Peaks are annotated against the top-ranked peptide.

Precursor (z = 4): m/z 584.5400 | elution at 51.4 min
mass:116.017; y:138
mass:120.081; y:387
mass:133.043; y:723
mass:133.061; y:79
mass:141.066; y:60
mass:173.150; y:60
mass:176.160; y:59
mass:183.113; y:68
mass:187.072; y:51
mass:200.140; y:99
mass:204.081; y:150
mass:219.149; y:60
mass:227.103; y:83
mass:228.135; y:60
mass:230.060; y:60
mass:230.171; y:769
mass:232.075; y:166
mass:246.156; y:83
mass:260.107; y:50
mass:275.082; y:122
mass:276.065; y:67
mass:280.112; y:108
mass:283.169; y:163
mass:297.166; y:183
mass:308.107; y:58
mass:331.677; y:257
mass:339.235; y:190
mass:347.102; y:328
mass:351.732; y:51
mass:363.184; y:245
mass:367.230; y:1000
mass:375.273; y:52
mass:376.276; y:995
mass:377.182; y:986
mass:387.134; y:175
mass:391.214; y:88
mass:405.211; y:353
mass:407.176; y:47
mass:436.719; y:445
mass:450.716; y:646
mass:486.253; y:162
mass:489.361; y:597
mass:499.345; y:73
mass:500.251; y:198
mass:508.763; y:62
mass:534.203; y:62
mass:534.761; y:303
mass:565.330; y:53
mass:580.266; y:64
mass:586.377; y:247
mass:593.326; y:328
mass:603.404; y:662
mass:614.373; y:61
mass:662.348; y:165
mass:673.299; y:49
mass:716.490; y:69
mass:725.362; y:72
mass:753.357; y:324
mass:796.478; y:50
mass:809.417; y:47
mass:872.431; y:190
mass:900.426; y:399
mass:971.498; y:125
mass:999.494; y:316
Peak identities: y1 +K(+229.16) 376.276, y2 +L 489.361, y3 +N 603.404, y4 +L 716.490, b1 +(+229.16)-H 367.230, b3 +PE 593.326, b3 2+ 297.166, b4 +C(+57.02) 753.357, b4 2+ 377.182, b5 +F 900.426, b5 2+ 450.716, b6 +V 999.494, b6 2+ 500.251, b7 2+ +C(+57.02) 580.266, b9 2+ +AD 673.299, y3-NH3 586.377, a1 339.235, a3 565.330, a4 725.362, a5 872.431, a6 971.498, internal AD 187.072, internal NL-CO 200.140, internal C(+57.02)A-CO 204.081, internal PE 227.103, internal NL 228.135, internal C(+57.02)A 232.075, internal VC(+57.02) 260.107, internal C(+57.02)N 275.082, internal DC(+57.02) 276.065, internal C(+57.02)F-CO 280.112, internal C(+57.02)F 308.107, internal C(+57.02)AD 347.102, internal PEC(+57.02) 387.134, internal C(+57.02)FV 407.176, internal PEC(+57.02)F 534.203, imm. F 120.081, imm. C(cam) 133.043, cleaved tag 230.171
Sequences that fit:
  (+229.16)-HPEC(+57.02)FVC(+57.02)ADC(+57.02)NLNLK(+229.16) (probable, 90%)
Mods: a TMT 6/10/11-plex tag on the N-terminus, carbamidomethylation on C4, carbamidomethylation on C7, carbamidomethylation on C10 and a TMT 6/10/11-plex tag on K15
Formula: C94[13C]8H161N25[15N]2O29S3
Intensity explained: 78%
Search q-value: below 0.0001
Source protein: PDZ and LIM domain protein 3 (Pdlim3, O70209)
Position in protein: 266-280
Precursor neutral mass: 2334.131 Da
Stretches of unproven order: P2-E3, A8-D9, C10-N11

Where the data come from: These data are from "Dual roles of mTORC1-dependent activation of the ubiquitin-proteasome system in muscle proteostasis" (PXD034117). The sample material stems from Mus musculus. Recorded for this sample: material: skeletal muscle. Digest: trypsin. Mass spectrometer used: Q Exactive HF.